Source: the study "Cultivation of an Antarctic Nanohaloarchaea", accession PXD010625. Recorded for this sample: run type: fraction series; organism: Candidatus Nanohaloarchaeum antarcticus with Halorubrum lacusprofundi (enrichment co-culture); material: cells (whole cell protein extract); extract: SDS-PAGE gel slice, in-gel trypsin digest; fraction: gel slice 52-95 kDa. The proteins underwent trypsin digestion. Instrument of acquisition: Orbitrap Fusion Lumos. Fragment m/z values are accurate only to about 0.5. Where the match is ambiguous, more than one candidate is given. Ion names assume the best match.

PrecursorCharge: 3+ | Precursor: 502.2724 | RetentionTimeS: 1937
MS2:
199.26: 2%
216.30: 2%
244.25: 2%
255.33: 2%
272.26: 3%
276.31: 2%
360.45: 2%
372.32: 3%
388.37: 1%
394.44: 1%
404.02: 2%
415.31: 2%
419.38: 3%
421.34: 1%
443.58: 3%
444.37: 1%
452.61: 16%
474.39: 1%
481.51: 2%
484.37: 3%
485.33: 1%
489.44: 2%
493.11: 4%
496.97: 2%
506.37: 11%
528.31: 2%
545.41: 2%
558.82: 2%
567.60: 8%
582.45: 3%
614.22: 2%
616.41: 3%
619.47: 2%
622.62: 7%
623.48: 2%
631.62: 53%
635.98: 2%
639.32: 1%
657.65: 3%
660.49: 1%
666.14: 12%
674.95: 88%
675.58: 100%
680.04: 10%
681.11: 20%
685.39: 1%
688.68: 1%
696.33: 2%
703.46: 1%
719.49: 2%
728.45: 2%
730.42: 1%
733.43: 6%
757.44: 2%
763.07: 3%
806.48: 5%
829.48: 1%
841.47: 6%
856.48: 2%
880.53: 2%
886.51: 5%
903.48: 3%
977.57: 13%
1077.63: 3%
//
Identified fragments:
272.26  y2+
372.32  b3+
419.38  y3+
506.37  y4+
567.60  y10++
619.47  y5+
631.62  y11++
666.14  b12++ or y12-H2O++
674.95  y12++
733.43  y7+
829.48  b7+
880.53  y8+
886.51  b8+
977.57  y9+
Potential peptides:
1. [Carbamidomethyl]-VSQRPFGGLSFPR - 0.70